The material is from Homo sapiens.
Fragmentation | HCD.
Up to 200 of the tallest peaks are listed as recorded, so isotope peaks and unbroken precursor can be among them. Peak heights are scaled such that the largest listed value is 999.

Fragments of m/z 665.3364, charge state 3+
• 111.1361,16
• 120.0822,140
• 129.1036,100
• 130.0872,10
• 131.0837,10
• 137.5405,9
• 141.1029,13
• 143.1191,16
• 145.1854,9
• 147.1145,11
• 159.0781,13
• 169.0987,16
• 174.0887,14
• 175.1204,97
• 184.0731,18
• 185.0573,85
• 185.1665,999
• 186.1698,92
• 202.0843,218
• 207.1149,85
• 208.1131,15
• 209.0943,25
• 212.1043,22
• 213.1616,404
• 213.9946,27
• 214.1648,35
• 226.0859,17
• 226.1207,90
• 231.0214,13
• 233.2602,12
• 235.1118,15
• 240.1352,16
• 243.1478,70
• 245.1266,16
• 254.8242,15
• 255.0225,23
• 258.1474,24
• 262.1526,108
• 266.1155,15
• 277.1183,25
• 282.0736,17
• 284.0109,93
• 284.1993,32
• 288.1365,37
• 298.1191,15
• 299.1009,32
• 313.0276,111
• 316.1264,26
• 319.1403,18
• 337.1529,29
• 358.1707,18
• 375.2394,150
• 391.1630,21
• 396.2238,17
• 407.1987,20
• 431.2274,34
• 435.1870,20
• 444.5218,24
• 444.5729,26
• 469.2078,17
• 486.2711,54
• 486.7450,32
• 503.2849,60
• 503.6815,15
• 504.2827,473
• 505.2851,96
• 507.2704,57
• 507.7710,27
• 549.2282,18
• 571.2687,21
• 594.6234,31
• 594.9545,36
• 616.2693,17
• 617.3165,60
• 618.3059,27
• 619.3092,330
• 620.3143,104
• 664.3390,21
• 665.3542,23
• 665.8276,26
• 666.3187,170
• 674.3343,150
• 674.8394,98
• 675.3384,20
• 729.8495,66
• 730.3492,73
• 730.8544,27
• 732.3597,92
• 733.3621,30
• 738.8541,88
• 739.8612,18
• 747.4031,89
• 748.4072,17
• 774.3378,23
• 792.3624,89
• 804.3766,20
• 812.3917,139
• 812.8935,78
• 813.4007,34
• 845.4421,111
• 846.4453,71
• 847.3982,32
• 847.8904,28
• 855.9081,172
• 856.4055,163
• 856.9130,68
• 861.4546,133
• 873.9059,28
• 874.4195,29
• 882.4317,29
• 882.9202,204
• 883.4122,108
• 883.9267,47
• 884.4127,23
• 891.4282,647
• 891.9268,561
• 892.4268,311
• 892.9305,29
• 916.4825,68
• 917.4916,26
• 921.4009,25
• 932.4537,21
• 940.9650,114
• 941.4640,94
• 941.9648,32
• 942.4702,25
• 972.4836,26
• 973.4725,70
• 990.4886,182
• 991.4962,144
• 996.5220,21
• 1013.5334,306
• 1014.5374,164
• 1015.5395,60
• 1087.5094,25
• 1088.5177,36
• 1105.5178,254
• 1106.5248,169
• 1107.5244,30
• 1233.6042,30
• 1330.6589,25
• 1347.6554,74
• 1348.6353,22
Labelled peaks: 175.1204 = y1 +R; 262.1526 = y2 +S; 375.2394 = y3 +I; 504.2827 = y4 +E; 619.3092 = y5 +D; 747.4031 = y6 +K; 861.4546 = y7 +N; 431.2274 = y7++; 990.4886 = y8 +E; 1105.5178 = y9 +D; 1233.6042 = y10 +K; 617.3165 = y10++; 1347.6554 = y11 +N; 674.3343 = y11++; 738.8541 = y12++ +E; 812.3917 = y13++ +F; 855.9081 = y14++ +S; 891.4282 = y15++ +A; 594.6234 = y15+++; 940.9650 = y16++ +V; 213.1616 = b2 +IV; 284.1993 = b3 +A; 245.1266 = y2-NH3; 486.2711 = y4-H2O; 972.4836 = y8-H2O; 973.4725 = y8-NH3; 486.7450 = y8-H2O++; 1087.5094 = y9-H2O; 729.8495 = y12-H2O++; 730.3492 = y12-NH3++; 847.3982 = y14-NH3++; 882.4317 = y15-H2O++; 882.9202 = y15-NH3++; 932.4537 = y16-NH3++; 185.1665 = a2; 131.0837 = internal AS-CO; 159.0781 = internal AS; 207.1149 = internal SF-CO; 235.1118 = internal SF; 240.1352 = internal VAS-H2O; 243.1478 = internal NK; 258.1474 = internal VAS; 277.1183 = internal FE; 391.1630 = internal FEN; 120.0822 = F immonium; 186.1698 = a2 13C; 214.1648 = b2 13C; 505.2851 = y4 13C; 594.9545 = y15+++ 13C; 620.3143 = y5 13C; 674.8394 = y11++ 13C; 675.3384 = y11++ 13C2; 730.8544 = y12-NH3++ 13C; 748.4072 = y6 13C; 812.8935 = y13++ 13C; 813.4007 = y13++ 13C2; 856.4055 = y14++ 13C; 856.9130 = y14++ 13C2; 891.9268 = y15++ 13C; 892.4268 = y15++ 13C2; 892.9305 = y15++ 13C3; 941.4640 = y16++ 13C; 941.9648 = y16++ 13C2; 942.4702 = y16++ 13C3; 991.4962 = y8 13C; 1106.5248 = y9 13C; 1107.5244 = y9 13C2
Proposed peptide: IVASFENKDENKDEISR
Assignment confidence: 99%
Modified residues: none; Chemical formula: C84H136N24O32; Precursor mass error: +6.1 ppm; Organism: Homo sapiens